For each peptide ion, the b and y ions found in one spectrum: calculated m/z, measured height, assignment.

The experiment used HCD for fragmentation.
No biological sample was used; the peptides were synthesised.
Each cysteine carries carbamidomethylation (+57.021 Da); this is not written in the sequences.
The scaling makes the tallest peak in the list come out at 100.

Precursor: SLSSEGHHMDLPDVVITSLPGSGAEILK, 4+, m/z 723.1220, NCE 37
147.113, 5 (y1) / 201.123, 9 (b2) / 260.197, 4 (y2) / 288.155, 1 (b3) / 373.281, 3 (y3) /
436.248, 20 (y9^2+) / 502.324, 3 (y4) / 541.222, 9 (b10^2+) / 597.764, 23 (b11^2+) / 630.382, 3 (y6) /
646.290, 4 (b12^2+) / 703.804, 100 (b13^2+) / 717.414, 7 (y7) / 753.338, 75 (b14^2+) / 774.436, 17 (y8) /
802.872, 28 (b15^2+) / 835.369, 3 (b8) / 871.488, 83 (y9) / 966.410, 3 (b9) / 1071.604, 3 (y11) /
1081.437, 10 (b10) / 1172.652, 2 (y12) / 1194.521, 23 (b11) / 1406.600, 6 (b13) / 1505.669, 3 (b14) /
1604.737, 1 (b15)

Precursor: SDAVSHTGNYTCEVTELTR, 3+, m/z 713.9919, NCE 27
175.119, 9 (y1) / 203.066, 13 (b2) / 274.103, 20 (b3) / 276.167, 11 (y2) / 310.174, 5 (y5^2+) /
359.708, 3 (y6^2+) / 373.172, 6 (b4) / 389.251, 15 (y3) / 435.191, 1 (b9^2+) / 504.245, 16 (y8^2+) /
516.723, 11 (b10^2+) / 518.293, 25 (y4) / 554.769, 6 (y9^2+) / 567.247, 14 (b11^2+) / 597.263, 4 (b6) /
619.341, 100 (y5) / 636.300, 1 (y10^2+) / 647.262, 7 (b12^2+) / 698.310, 5 (b7) / 711.783, 14 (b13^2+) /
718.409, 56 (y6) / 755.332, 3 (b8) / 761.317, 6 (b14^2+) / 772.357, 2 (y13^2+) / 811.841, 4 (b15^2+) /
840.886, 3 (y14^2+) / 847.452, 49 (y7) / 869.375, 22 (b9) / 876.362, 2 (b16^2+) / 884.402, 11 (y15^2+) /
933.936, 8 (y16^2+) / 969.455, 14 (y17^2+) / 1007.483, 66 (y8) / 1026.968, 2 (y18^2+) / 1032.438, 24 (b10) /
1108.530, 15 (y9) / 1133.486, 18 (b11) / 1293.516, 4 (b12) / 1422.559, 10 (b13)

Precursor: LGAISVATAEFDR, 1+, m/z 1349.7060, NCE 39
171.113, 26 (b2) / 175.119, 100 (y1) / 242.150, 44 (b3) / 290.146, 5 (y2) / 355.234, 8 (b4) /
437.214, 27 (y3) / 442.266, 11 (b5) / 566.257, 6 (y4) / 637.294, 12 (y5) / 738.342, 5 (y6) /
809.379, 7 (y7) / 908.447, 5 (y8) / 995.479, 5 (y9)

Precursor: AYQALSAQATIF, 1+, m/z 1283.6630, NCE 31
363.166, 76 (b3) / 434.203, 100 (b4) / 547.287, 47 (b5) / 634.320, 33 (b6) / 705.357, 22 (b7) /
833.415, 27 (b8) / 904.452, 24 (b9) / 1005.500, 12 (b10)

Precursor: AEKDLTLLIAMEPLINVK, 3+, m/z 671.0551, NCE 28
147.113, 4 (y1) / 201.087, 2 (b2) / 246.181, 2 (y2) / 329.182, 1 (b3) / 342.226, 16 (y6^2+) /
360.224, 14 (y3) / 386.216, 3 (b7^2+) / 442.758, 19 (b8^2+) / 444.209, 2 (b4) / 472.268, 3 (y8^2+) /
473.308, 6 (y4) / 499.300, 18 (b9^2+) / 507.786, 1 (y9^2+) / 534.819, 16 (b10^2+) / 557.293, 4 (b5) /
564.328, 2 (y10^2+) / 586.392, 3 (y5) / 600.339, 1 (b11^2+) / 658.341, 5 (b6) / 683.445, 100 (y6) /
771.425, 31 (b7) / 812.488, 31 (y7) / 884.509, 60 (b8) / 943.528, 41 (y8) / 997.593, 16 (b9) /
1014.565, 38 (y9) / 1068.630, 15 (b10) / 1127.649, 9 (y10) / 1199.670, 2 (b11) / 1328.713, 2 (b12)

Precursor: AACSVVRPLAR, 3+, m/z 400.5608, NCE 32
143.081, 12 (b2) / 175.119, 18 (y1) / 246.156, 1 (y2) / 303.112, 2 (b3) / 306.701, 4 (y5^2+) /
356.235, 13 (y6^2+) / 405.769, 13 (y7^2+) / 449.285, 56 (y8^2+) / 456.293, 19 (y4) / 529.300, 100 (y9^2+) /
564.819, 41 (y10^2+) / 954.519, 2 (b9)